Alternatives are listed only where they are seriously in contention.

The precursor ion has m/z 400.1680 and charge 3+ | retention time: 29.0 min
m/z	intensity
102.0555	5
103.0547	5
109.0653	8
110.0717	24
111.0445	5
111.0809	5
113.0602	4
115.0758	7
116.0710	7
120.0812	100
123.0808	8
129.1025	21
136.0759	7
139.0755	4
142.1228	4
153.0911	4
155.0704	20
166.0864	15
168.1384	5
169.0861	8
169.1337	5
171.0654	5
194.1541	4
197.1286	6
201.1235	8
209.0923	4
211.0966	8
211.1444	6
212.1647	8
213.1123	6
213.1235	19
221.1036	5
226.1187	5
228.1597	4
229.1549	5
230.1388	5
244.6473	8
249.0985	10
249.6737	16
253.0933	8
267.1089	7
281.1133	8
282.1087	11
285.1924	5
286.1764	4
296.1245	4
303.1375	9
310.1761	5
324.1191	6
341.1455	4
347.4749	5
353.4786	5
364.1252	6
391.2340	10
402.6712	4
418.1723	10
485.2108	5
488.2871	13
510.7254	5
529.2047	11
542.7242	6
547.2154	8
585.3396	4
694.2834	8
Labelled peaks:
| m/z | ion |
|---|---|
| 102.0555 | immonium E |
| 110.0717 | immonium H |
| 120.0812 | immonium F |
| 166.0864 | y1 |
| 281.1133 | y2 |
| 341.1455 | b3-NH3 |
| 418.1723 | y3 |
| 485.2108 | y7++ |
| 510.7254 | y8-CH4SO++ |
| 529.2047 | y4-H2O |
| 542.7242 | y8++ |
| 547.2154 | y4 |
| 694.2834 | y5 |
Putative peptide: NDKM[+15.9949]FEHDF, probability 99%
Modified residues: oxidation on M4; Theoretical neutral mass: 1197.4761 Da; Mass error: +5.1 ppm; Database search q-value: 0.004; Protein match: Versican core protein (Vcan, Q62059); Residues: 3191-3199; Organism: Mus musculus; Observed mass: 1197.482 Da

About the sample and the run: The biological source of the sample is Mus musculus. Experimental condition: material: brain; strain: C57BL/KS; genotype: Lepr db/+; health: lean control; time: age 15 weeks. Data were acquired on peptides that had not been treated with a protease. MS2 fragmentation method: HCD.